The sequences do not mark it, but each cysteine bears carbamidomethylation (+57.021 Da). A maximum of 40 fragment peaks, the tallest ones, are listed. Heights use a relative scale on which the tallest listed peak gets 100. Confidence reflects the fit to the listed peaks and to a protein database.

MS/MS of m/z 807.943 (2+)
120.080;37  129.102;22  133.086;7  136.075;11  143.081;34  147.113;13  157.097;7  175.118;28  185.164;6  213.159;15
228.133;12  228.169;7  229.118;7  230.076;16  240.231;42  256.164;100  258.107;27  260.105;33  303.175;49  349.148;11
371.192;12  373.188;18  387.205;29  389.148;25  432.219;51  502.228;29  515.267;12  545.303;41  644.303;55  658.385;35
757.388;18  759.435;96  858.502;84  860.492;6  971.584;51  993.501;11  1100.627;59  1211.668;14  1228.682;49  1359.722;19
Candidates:
1. [Carbamyl]-VLMQELVTLIEQR - 99%
Elemental formula: C70H123N19O22S | Calculated monoisotopic mass: 1613.8811 Da | Explained intensity: 83% | Backbone bonds with an ion: 12 of 12 | Source protein: MICAL-like protein 1 (MICALL1, Q8N3F8) | Location: 783-795 | Residues whose order the peaks leave open: none
Marked peaks:
b2 256.164
y6 759.435
y7 858.502
y9 1100.627
b5 644.303
y8 971.584
y3 432.219
y2 303.175
y10 1228.682
y4 545.303
y5 658.385
b1 143.081
int MQ 260.105
int LMQE 502.228
b3 387.205
y1 175.118
int QE 258.107
int MQE 389.148
y11 1359.722
b6 757.388
int LMQ 373.188
int LV 213.159
y10-NH3 1211.668
b4 515.267
int QEL 371.192
a2 228.169
int LV-CO 185.164

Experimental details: Sample source (organism): Homo sapiens. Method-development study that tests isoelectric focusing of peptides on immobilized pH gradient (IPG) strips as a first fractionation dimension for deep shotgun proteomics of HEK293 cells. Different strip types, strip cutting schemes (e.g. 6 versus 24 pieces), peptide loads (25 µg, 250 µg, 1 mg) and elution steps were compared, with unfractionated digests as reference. Sample details: run type: fraction series; strain: HEK293; material: cells; dose: 1 mg peptide; fraction: 01. Digestion was done with trypsin. The spectra were recorded with HCD fragmentation.